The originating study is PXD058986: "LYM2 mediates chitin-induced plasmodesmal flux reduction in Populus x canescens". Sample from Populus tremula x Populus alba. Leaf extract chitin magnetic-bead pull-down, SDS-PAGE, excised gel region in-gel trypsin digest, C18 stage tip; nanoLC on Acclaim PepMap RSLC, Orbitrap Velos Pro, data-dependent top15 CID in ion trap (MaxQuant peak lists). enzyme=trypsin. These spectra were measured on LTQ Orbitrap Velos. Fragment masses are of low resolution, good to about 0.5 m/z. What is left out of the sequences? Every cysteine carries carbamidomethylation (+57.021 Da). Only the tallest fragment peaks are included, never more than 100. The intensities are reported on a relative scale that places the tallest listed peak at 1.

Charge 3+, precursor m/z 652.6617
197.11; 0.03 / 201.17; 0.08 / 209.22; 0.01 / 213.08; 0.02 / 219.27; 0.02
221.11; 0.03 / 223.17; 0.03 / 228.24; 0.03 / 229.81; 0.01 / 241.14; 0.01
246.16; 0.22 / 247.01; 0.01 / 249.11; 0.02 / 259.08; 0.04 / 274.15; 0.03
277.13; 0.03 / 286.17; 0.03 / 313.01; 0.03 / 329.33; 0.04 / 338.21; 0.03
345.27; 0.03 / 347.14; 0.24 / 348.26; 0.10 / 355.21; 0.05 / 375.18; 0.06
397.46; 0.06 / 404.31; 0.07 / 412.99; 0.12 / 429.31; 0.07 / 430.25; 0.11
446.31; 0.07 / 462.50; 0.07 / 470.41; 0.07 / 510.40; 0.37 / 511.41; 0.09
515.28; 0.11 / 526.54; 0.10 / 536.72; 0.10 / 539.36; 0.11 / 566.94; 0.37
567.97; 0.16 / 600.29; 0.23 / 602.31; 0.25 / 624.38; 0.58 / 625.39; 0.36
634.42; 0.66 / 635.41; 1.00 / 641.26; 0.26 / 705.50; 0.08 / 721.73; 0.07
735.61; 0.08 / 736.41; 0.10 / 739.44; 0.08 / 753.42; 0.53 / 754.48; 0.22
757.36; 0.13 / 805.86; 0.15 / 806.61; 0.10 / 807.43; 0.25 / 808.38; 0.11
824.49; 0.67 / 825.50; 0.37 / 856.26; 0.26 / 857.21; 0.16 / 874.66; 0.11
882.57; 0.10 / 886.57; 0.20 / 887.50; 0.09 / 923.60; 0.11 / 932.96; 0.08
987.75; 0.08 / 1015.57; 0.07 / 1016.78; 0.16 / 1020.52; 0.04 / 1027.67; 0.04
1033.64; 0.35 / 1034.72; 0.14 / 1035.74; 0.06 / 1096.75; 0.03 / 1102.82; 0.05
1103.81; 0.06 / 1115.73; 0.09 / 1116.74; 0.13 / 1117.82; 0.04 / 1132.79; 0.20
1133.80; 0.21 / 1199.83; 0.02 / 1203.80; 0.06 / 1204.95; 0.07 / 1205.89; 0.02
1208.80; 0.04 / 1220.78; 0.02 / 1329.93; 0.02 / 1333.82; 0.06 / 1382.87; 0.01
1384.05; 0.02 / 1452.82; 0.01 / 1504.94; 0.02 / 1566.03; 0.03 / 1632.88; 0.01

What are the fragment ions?
824.49 y7; 624.38 y5; 753.42 y6; 825.50 y7 iso1; 510.40 y4; 566.94 b10++; 1033.64 b9; 856.26 b15++ or y15-H2O++; 807.43 y7-NH3; 602.31 b11++; 347.14 y3; 600.29 y10++; 246.16 y2; 754.48 y6 iso1; 1132.79 b10; 886.57 b8; 805.86 b14++; 1034.72 b9 iso1; 757.36 b7; 412.99 y7++; 923.60 y8; 808.38 y7-NH3 iso1; 515.28 b5; 736.41 y6-NH3; 882.57 b16-H2O++; 511.41 y4 iso1; 887.50 b8 iso1; 739.44 b7-H2O; 462.50 y8++; 721.73 y12++; 1015.57 b9-H2O; 1203.80 b11; 329.33 y3-H2O

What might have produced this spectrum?
* LNSSLLEEFVAENYTAR (99%)

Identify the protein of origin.
Complex III subunit II (POPTR_010G036700, A0A2K1YND4, Populus trichocarpa), residues 237 to 253 (not unique: other genes encoding it, 2).

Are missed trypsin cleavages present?
Zero.